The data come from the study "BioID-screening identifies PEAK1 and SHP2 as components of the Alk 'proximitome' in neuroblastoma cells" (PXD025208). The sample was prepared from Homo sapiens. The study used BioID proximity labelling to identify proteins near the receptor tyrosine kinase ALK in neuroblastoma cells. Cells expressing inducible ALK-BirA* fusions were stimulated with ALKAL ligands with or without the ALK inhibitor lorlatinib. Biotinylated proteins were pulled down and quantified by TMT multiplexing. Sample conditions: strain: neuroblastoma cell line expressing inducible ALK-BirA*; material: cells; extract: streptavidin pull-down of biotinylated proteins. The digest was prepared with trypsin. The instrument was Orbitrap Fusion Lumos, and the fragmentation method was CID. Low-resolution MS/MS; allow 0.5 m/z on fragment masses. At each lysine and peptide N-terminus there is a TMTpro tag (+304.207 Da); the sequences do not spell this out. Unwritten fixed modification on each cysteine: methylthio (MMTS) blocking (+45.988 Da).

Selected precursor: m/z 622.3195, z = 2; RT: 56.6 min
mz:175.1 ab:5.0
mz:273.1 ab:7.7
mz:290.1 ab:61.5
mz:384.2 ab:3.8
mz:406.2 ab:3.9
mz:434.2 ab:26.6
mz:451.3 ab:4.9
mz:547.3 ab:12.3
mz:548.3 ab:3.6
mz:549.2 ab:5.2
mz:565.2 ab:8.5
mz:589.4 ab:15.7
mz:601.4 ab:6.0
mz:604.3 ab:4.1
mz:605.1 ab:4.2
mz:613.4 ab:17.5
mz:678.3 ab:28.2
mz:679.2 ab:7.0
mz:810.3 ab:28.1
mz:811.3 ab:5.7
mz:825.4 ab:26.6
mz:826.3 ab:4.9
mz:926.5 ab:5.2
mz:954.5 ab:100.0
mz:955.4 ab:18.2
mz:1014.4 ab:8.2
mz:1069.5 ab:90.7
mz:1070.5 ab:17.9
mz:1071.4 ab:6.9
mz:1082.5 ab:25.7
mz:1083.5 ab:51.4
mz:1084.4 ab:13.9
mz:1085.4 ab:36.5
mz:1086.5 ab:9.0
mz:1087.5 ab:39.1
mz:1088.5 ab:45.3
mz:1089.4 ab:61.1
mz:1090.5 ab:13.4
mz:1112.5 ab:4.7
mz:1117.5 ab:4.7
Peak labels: y1 = 175.1 | y2-NH3 = 273.1 | y2 = 290.1 | a1 = 406.2 | b1 = 434.2 | b2-H2O = 547.3 | y4-NH3 = 549.2 | b2 = 565.2 | prec-H2O++ = 613.4 | b3 = 678.3 | y6 = 810.3 | y6 13C = 811.3 | b4 = 825.4 | b4 13C = 826.3 | a5 = 926.5 | b5 = 954.5 | b5 13C = 955.4 | b6 = 1069.5 | b6 13C = 1070.5
Rank 1: EMLFEDR (firm)
Formula: C48[13C]7H87N11[15N]2O17S
Monoisotopic mass: 1242.6239 Da
Precursor mass error: +0.4 ppm
Intensity explained: 56%
Bonds covered: 6 of 6
From protein: Lysine-specific demethylase RSBN1L (RSBN1L, Q6PCB5)
Taxon: Homo sapiens
Observed mass: 1242.624 Da
Residues the ladder does not order: none